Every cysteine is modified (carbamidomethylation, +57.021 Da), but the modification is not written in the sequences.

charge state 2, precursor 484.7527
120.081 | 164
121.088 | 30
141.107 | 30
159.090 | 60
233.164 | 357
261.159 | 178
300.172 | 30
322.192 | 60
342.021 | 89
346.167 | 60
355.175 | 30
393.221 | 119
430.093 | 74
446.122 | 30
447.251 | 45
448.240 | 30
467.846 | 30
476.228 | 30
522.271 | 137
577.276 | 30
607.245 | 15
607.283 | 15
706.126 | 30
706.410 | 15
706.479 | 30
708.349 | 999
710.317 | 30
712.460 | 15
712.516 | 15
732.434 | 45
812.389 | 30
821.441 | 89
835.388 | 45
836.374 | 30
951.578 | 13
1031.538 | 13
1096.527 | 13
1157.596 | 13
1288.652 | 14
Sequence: FLWEAFR
Confidence in the match: 0.99
Not ruled out: -
Explained intensity: 73%
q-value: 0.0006
Measured neutral mass: 967.491 Da
Residues whose order the peaks leave open: F6-R7
Peak labels: 322.19: y2; 393.22: y3; 522.27: y4; 708.35: y5; 821.44: y6; 261.16: b2; 346.17: y5-NH3 2+; 233.16: a2; 300.17: int. LW; 120.08: immonium F; 159.09: immonium W

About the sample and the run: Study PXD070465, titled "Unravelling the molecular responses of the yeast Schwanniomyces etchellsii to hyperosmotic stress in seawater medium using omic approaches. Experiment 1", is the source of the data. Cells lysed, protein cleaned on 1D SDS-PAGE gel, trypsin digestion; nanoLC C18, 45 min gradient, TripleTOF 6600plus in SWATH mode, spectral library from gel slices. Recorded for this sample: organism: Schwanniomyces etchellsii; strain: CECT 11406; material: yeast cells. Enzymatic digestion was performed using trypsin. Acquisition instrument: TripleTOF 6600+.